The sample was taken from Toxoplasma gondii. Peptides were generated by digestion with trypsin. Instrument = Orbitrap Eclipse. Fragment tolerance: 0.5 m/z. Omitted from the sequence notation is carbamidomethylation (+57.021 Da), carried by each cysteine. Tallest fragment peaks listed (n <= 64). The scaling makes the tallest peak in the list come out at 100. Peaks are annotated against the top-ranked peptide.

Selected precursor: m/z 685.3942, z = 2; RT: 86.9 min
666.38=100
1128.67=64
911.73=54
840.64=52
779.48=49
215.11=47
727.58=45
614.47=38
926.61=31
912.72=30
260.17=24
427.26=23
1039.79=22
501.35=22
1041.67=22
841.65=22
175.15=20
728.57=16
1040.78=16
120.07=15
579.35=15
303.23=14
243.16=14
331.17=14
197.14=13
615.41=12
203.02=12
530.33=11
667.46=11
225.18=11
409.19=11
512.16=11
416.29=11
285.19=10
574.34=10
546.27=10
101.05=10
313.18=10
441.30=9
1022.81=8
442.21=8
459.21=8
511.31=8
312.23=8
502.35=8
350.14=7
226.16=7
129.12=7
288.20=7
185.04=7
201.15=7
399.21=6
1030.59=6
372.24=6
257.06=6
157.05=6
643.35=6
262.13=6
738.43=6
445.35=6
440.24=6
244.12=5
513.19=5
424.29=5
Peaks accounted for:
| m/z | ion |
|---|---|
| 288.20 | y(2) |
| 501.35 | y(4) |
| 614.47 | y(5) |
| 727.58 | y(6) |
| 840.64 | y(7) |
| 911.73 | y(8) |
| 1039.79 | y(9) |
| 203.02 | b(2) |
| 260.17 | b(3) |
| 331.17 | b(4) |
| 459.21 | b(5) |
| 530.33 | b(6) |
| 643.35 | b(7) |
| 185.04 | b(2)-H2O |
| 243.16 | b(3)-NH3 |
| 313.18 | b(4)-H2O |
| 441.30 | b(5)-H2O |
| 738.43 | b(8)-H2O |
| 303.23 | a(4) |
| 175.15 | y(1) or a(2) |
| 615.41 | y(5) iso1 |
| 728.57 | y(6) iso1 |
| 841.65 | y(7) iso1 |
| 912.72 | y(8) iso1 |
| 1040.78 | y(9) iso1 |
Interpretation: SDGAQALLLNVLR (near certain)
Mods: none; Chemical formula: C59H104N18O19; Theoretical neutral mass: 1368.7725 Da; Precursor mass error: +1.0 ppm; Bonds covered: 9 of 12; Protein: Uncharacterized protein (TGME49_272155, S8GJ81); Position in protein: 1693-1705; Protein's organism: Toxoplasma gondii; Measured neutral mass: 1368.774 Da; Residues whose order the peaks leave open: S1-D2, N10-V11, L12-R13